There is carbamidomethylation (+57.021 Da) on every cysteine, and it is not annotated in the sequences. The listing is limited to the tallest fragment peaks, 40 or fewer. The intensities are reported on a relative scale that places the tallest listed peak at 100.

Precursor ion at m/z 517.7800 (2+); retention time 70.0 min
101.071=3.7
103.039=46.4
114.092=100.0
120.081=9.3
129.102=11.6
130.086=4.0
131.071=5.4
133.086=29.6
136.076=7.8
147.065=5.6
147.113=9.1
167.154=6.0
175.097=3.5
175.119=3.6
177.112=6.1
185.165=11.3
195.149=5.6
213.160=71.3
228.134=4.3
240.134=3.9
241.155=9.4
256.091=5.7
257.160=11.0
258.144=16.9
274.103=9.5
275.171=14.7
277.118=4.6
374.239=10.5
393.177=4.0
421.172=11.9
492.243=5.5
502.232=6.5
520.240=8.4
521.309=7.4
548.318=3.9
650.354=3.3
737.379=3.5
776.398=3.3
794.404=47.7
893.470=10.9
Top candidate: [Acetyl]-VVGSEFVQK
How sure: very likely
Calculated monoisotopic mass: 1033.5444 Da
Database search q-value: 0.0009
Taxon: Homo sapiens
Measured neutral mass: 1033.545 Da
Assigned peaks: 101.071 is Q immonium; 114.092 is a1; 120.081 is F immonium; 129.102 is y1-H2O; 130.086 is y1-NH3; 147.113 is y1; 213.160 is a2; 228.134 is VQ internal; 241.155 is b2; 256.091 is GSE-H2O internal; 257.160 is y2-H2O; 258.144 is y2-NH3; 274.103 is GSE internal; 275.171 is y2; 277.118 is EF internal; 374.239 is y3; 421.172 is GSEF internal; 521.309 is y4; 650.354 is y5; 737.379 is y6; 776.398 is y7-H2O; 794.404 is y7; 893.470 is y8

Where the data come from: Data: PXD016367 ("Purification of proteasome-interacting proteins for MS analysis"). The sample analysed here came from Homo sapiens. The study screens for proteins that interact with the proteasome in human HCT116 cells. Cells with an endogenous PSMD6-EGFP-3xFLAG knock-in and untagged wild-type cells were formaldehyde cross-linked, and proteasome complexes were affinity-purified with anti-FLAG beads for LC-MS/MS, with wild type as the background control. Sample conditions: strain: HCT116; material: cells; genotype: PSMD6-EGFP-3xFLAG knock-in (homozygous); treatment: formaldehyde cross-linking 0.2%; extract: anti-FLAG pull-down, FLAG peptide elution. Cleavage enzyme: trypsin. Instrument and fragmentation method: Q Exactive, HCD.